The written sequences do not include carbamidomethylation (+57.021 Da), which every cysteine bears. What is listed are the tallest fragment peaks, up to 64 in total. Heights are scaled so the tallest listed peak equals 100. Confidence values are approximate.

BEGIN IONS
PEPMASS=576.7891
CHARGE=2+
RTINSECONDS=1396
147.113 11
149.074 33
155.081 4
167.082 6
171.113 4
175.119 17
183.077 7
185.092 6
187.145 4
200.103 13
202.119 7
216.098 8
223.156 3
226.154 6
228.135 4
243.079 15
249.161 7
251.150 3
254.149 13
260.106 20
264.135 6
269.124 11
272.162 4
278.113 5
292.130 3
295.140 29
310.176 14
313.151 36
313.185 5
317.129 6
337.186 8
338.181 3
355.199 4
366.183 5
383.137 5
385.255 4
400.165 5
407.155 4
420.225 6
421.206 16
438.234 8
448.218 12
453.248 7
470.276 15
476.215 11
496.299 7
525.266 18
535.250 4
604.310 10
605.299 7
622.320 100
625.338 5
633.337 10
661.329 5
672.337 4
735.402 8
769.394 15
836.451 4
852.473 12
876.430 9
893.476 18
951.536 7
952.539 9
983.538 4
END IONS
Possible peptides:
#1 MQGTIPSQYK: 0.99
Mods: none | Chemical formula: C50H81N13O16S | Precursor mass error: -0.7 ppm | Matched intensity: 52% | Bonds covered: 8 of 9 | Precursor neutral mass: 1151.564 Da | Stretches of unproven order: M1-Q2
Annotation: 147.113 (y1+) | 243.079 (b2-NH3+) | 254.149 (int(GTI-H2O)) | 260.106 (b2+) | 272.162 (int(GTI)) | 295.140 (int(PSQ-H2O)) | 310.176 (y2+) | 313.151 (int(PSQ)) | 317.129 (b3+) | 400.165 (b4-H2O+) | 420.225 (y3-H2O+) | 421.206 (y3-NH3+) | 438.234 (y3+) | 476.215 (int(PSQY)) | 525.266 (y4+) | 604.310 (y5-H2O+) | 622.320 (y5+) | 735.402 (y6+) | 836.451 (y7+) | 893.476 (y8+)

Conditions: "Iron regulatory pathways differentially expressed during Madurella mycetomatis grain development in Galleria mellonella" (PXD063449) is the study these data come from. The sample derives from Madurella mycetomatis. Sample conditions: strain: MM55; material: mycelia; treatment: iron limitation; time: 7 days; medium: iron-deplete yeast nitrogen base with glucose and glutamine, pH 6.5; extract: SDS lysate, FASP tryptic digest. Protein digestion was performed with trypsin. MS2 spectra: HCD, acquired on Q Exactive.